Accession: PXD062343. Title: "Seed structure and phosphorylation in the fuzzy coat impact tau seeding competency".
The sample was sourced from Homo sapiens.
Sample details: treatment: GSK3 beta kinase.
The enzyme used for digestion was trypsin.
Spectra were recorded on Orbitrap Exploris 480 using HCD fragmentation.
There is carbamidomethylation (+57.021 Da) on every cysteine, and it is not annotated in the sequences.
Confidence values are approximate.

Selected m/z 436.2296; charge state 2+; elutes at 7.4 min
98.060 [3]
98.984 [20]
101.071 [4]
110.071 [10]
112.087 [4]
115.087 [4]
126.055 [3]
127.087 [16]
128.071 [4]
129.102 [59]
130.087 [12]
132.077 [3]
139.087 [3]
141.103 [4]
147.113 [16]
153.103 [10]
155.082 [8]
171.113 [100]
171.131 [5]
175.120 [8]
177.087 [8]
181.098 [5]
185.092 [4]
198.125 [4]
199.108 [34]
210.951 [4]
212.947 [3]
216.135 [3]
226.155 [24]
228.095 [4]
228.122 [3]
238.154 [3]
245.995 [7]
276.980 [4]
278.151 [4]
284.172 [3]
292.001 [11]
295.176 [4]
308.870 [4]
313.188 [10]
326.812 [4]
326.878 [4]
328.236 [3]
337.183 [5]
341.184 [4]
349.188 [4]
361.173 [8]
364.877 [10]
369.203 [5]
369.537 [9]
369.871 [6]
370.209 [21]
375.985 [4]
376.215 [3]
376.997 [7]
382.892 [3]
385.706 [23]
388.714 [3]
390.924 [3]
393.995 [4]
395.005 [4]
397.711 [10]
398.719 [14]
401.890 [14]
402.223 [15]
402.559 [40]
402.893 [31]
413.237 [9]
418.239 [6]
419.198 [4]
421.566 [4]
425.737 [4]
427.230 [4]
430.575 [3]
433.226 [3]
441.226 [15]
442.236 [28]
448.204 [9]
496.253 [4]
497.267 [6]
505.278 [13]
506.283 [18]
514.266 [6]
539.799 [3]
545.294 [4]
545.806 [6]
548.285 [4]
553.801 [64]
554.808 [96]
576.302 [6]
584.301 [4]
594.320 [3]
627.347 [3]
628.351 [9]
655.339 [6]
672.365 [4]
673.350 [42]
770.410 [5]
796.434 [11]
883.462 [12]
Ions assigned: 177.09 = y_2 +SA, 361.17 = y_4 +PS, 448.20 = y_5 +S, 576.30 = y_6 +K, 673.35 = y_7 +P, 337.18 = y_7^2, 770.41 = y_8 +P, 385.71 = y_8^2, 199.11 = b_2 +TP, 655.34 = y_7-18, 181.10 = b_2-18, 278.15 = b_3-18, 171.11 = a_2, 427.23 = parent-18^2, 295.18 = int. PKS-18, 313.19 = int. PKS, 584.30 = int. PKSPSS
Sequences that fit:
* TPPKSPSSA - 0.99
Modifications: none; Error: -0.1 ppm; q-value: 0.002; Observed mass: 870.445 Da; Termini: one end was not made by the enzyme